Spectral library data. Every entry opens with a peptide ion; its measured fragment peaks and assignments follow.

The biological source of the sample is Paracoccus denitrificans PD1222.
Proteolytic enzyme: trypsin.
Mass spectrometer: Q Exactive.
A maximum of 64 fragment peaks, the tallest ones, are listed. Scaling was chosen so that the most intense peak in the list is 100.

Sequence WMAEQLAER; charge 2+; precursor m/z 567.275
84.0452 16 Imm-E-18
84.0815 28
86.0972 98 Imm-L/I
87.0559 9
88.0400 12
101.0720 19 Imm-Q
104.0534 11 Imm-M
110.0719 18
112.0875 10 Imm-R-17
120.0811 25
129.1025 52
130.0654 16
132.0808 15
136.0757 10
141.0662 11
144.0805 13
147.1129 15
149.0711 41
157.1338 28
158.0922 30 y1-17
159.0780 6
159.0916 70 Imm-W
170.0602 34
173.1289 63
175.1192 60 y1
182.1290 14
183.1128 14
185.1287 18
186.0878 13
187.1444 74
200.1396 16
201.1238 51
215.1394 24
218.1000 20
219.0799 6
225.1018 10
242.1310 17
246.1562 19
269.1246 11
273.1055 11
290.1330 36 a2
318.1264 14 b2
375.2004 17 y3
381.2153 10
452.2522 10
488.2800 16 y4
539.3313 32
548.7578 12
560.2940 11
616.3462 27 y5
675.3428 6
744.3683 10
745.3823 29 y6
747.3749 12
748.3708 16
816.4205 100 y7
818.4127 15
819.4176 22
822.4128 12
834.4619 11
905.5037 23
931.4973 14
932.5063 20
947.4666 44 y8
P(correct): 99%

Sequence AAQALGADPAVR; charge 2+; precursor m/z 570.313
84.0452 9 Imm-Q-17
84.0815 6
86.0972 18 Imm-L/I
87.0798 3
97.1471 2
101.0715 46 Imm-Q
110.0720 8
112.0876 2 Imm-R-17
115.0869 13 a2
120.0813 2
129.0662 3 internal GA
129.1025 8
136.0751 2
143.0817 20 b2
155.0817 5
159.0766 3 internal AD-28
160.1082 2
172.1082 3 internal AQ-28
175.1193 22 y1
182.0922 3
183.0774 2
185.1284 2 internal AL
187.0725 5 internal AD
187.1071 3
190.0532 3
200.1031 16 internal AQ
243.1462 2 a3
256.1664 6
268.1667 2 internal PAV
271.1404 48 b3
284.1226 2 internal ADP
288.2025 3
296.1591 3
297.1566 2
299.1355 7
313.1872 3 internal QAL
327.2047 3
339.2051 6
342.1771 30 b4
384.2254 2 internal AQAL
410.2401 3
413.6903 9
425.2523 3 y4-17
427.2682 3 a5
442.2780 100 y4
455.2605 3 b5
472.2522 8
490.2699 3 y10-18^2
504.7259 3
506.2600 8
513.7339 12
532.2205 2
541.2278 6
553.7227 2
556.2369 2
557.3030 6 y5
562.2440 15
562.7271 3
628.3379 8 y6
652.2192 2
678.2931 2
685.3632 66 y7
798.4450 26 y8
869.4835 24 y9
P(correct): 99%

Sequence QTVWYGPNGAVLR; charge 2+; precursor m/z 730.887
101.0717 13 a1
110.0721 25
120.0812 26
129.0665 8 internal GA
129.1025 26
133.0430 11
136.0760 25 Imm-Y
143.1182 11 internal AV-28
159.0919 70 Imm-W
169.0973 8
171.1122 35 internal AV
175.1188 45 y1
185.0924 12
186.5528 8
194.0940 8
199.1816 10
200.1017 8
202.1193 9 a2
212.1040 27 b2-18
213.0875 9 b2-17
217.1362 8
219.0798 9
228.1344 8 internal GAV
230.1140 35 b2
270.1815 30
294.1429 8
302.0975 14
311.1712 32 b3-18
353.1812 25
429.1964 11
456.2942 11
622.2946 12
646.3239 11
668.3746 13
712.8736 11
726.4236 30 y7
735.3752 13
775.3758 14
783.4484 100 y8
822.4170 9
921.4316 26
945.4789 14
946.5074 78 y9
1024.7494 9
1077.5085 24
1132.5985 60 y10
1133.5861 38
1231.6511 12 y11
P(correct): 99%

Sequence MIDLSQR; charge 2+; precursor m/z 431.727
60.0454 2 Imm-S
61.0115 5
66.4379 3
66.4418 4
70.0660 6
72.0817 10
74.0610 6
84.0450 3 Imm-Q-17
84.0816 4
86.0972 39 Imm-L/I
88.0399 3 Imm-D
101.0716 6 Imm-Q
104.0534 53 Imm-M
116.0712 8
120.0812 60
127.0869 3
129.1026 11
136.0759 18
143.0817 6
147.1126 3
158.0927 2 y1-17
159.0767 2
159.1129 10
161.0921 6
167.0815 2
172.1156 34
175.1191 21 y1
186.1238 3
187.1079 43
189.0871 4
191.1180 28
193.0971 2
201.1236 3 internal LS
207.1128 5
215.1026 7
216.0980 4 internal SQ
217.1371 100 a2
219.1129 5
229.1177 4 internal ID
233.1650 3
245.1321 9 b2
261.1566 8
286.1517 3 y2-17
312.1797 4
360.1592 5 b3
361.0262 7
371.2027 3
372.1869 4
373.1843 5 y3-17
389.2156 3
390.2098 11 y3
425.2645 6
444.7179 3
502.2971 5
503.2942 24 y4
516.2416 4
540.2877 5
601.2990 2 y5-17
611.3270 9
618.3213 68 y5
649.3685 9
678.3957 4
731.4047 13 y6
888.4341 7
P(correct): 99%

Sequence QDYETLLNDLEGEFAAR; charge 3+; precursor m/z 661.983
147.1135 11
157.1346 15
170.0614 10
175.1193 44 y1
199.1804 13
201.1241 19
215.1391 10 internal TL
227.4756 10
228.1346 11 internal LN
230.0772 15 internal ND
233.1636 10
260.1979 8
312.1555 9
317.1943 18 y3
343.1643 13 internal LND
364.7389 14
407.1507 9
464.2624 45 y4
650.3265 100 y6
732.3230 18 b6-18
750.3301 18 b6
759.2476 15
779.3679 86 y7
830.4749 11
1007.4799 15 y9
P(correct): 99%

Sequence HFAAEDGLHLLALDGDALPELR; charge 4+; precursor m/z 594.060
171.1495 1
173.0565 5 internal DG
175.1196 9 y1
183.1494 1
185.1651 2
198.0884 1
199.1079 2 internal PE-28
213.1590 1
225.1238 3
226.1191 2
227.1037 5 internal PE
239.0954 2
244.1288 1
257.1405 6 a2
257.6530 11 y4^2
259.0920 2
271.1758 1 y2-17
272.1240 2 internal AAE
285.0099 2
285.1351 15 b2
286.0086 1
288.0825 3 internal DGD
288.2040 18 y2
299.0644 2
300.0628 2
325.1903 2
338.1621 2 b3-18
351.1659 3
355.0704 10
356.0719 11
357.0684 5
369.1779 5
397.1725 100
401.1702 1 internal LDGD
417.2468 2 y3
419.7410 1
450.2332 10
468.2464 58
489.7267 6 b9^2
496.2404 30
497.2749 2 y4-17
498.2708 2
514.2997 79 y4
546.2684 7 b10^2
549.3024 2
602.8091 8 b11^2
627.3832 6 y5
638.3302 15 b12^2
694.8663 1 b13^2
695.3718 2 b13^2 isotope
698.4161 4 y6
752.3871 5 b14^2
775.4418 5
835.4265 2
838.4106 9 b16^2
841.3818 2 b8
846.4777 6
873.9244 2 b17^2
1205.6230 2
1391.6815 2
P(correct): 99%